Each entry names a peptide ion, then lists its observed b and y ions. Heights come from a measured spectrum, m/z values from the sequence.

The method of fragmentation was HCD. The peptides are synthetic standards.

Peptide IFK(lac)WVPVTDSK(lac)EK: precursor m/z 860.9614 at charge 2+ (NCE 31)
[147.113,8] "y1", [261.160,6] "b2", [276.155,4] "y2"
[390.193,2] "y6^2+", [461.276,61] "b3", [476.271,6] "y3"
[488.253,3] "y8^2+", [522.300,1] "b8^2+", [563.304,6] "y4"
[623.329,1] "b10^2+", [647.355,12] "b4", [678.330,6] "y5"
[723.387,1] "b11^2+", [730.885,2] "y11^2+", [746.424,9] "b5"
[779.378,17] "y6", [843.476,7] "b6", [878.447,6] "y7"
[975.499,100] "y8", [1074.568,24] "y9", [1260.647,16] "y10"
[1460.763,1] "y11"

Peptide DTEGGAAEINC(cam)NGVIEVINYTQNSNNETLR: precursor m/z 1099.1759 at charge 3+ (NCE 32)
[175.119,91] "y1", [217.082,17] "b2", [288.203,11] "y2"
[346.124,15] "b3", [389.251,65] "y3", [460.167,12] "b5"
[474.231,6] "y8^2+", [518.293,20] "y4", [531.205,33] "b6"
[538.260,4] "y9^2+", [588.784,14] "y10^2+", [602.242,45] "b7"
[632.336,30] "y5", [670.315,10] "y11^2+", [731.284,58] "b8"
[746.379,39] "y6", [783.879,1] "y13^2+", [833.411,65] "y7"
[833.413,65] "y14^2+", [844.368,25] "b9", [947.454,81] "y8"
[954.477,3] "y16^2+", [958.411,16] "b10", [1075.513,100] "y9"
[1118.442,7] "b11", [1176.560,96] "y10", [1226.580,6] "y21^2+"
[1232.485,6] "b12", [1289.506,13] "b13", [1339.624,50] "y11"
[1347.643,9] "y23^2+", [1388.575,19] "b14", [1453.667,77] "y12"
[1566.751,34] "y13", [1590.747,4] "y29^2+", [1630.701,9] "b16"
[1665.819,2] "y14", [1729.770,3] "b17", [1794.862,10] "y15"

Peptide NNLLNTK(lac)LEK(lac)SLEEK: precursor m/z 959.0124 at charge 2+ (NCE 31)
[147.113,28] "y1", [229.093,92] "b2", [276.155,21] "y2"
[342.177,100] "b3", [405.198,16] "y3", [455.261,23] "b4"
[518.282,10] "y4", [569.304,14] "b5", [605.314,26] "y5"
[670.352,11] "b6", [805.430,21] "y6", [821.438,2] "b13^2+"
[870.468,2] "b7", [934.473,26] "y7", [1047.557,30] "y8"
[1112.595,1] "b9", [1247.673,12] "y9", [1348.721,9] "y10"
[1462.764,25] "y11", [1575.848,15] "y12"

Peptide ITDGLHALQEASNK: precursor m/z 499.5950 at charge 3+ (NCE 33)
[147.113,28] "y1", [215.139,100] "b2", [261.156,12] "y2"
[348.188,12] "y3", [395.209,4] "y7^2+", [419.225,10] "y4"
[499.257,32] "y9^2+", [548.267,12] "y5", [584.309,8] "y11^2+"
[637.330,5] "b6", [641.823,11] "y12^2+", [676.326,5] "y6"
[692.347,24] "y13^2+", [708.367,9] "b7", [789.410,17] "y7"
[860.447,27] "y8", [997.506,16] "y9"

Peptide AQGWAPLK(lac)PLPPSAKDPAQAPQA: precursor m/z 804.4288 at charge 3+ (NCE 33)
[200.103,28] "b2", [218.114,12] "y2", [257.124,9] "b3"
[315.166,100] "y3", [386.203,16] "y4", [443.204,6] "b4"
[514.241,7] "b5", [682.352,5] "y7", [724.378,2] "b7"
[949.512,2] "b18^2+", [949.523,2] "y18^2+", [1614.900,3] "b15"
[1729.927,7] "b16"

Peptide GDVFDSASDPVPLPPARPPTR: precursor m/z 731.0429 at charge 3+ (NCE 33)
[173.056,2] "b2", [175.119,100] "y1", [272.124,14] "b3"
[446.262,12] "y8^2+", [470.272,3] "y4", [551.330,21] "y10^2+"
[649.391,69] "y12^2+", [706.904,3] "y13^2+", [750.420,15] "y14^2+"
[785.939,7] "y15^2+", [829.455,12] "y16^2+", [886.968,13] "y17^2+"
[891.516,6] "y8", [960.502,6] "y18^2+", [1101.653,3] "y10"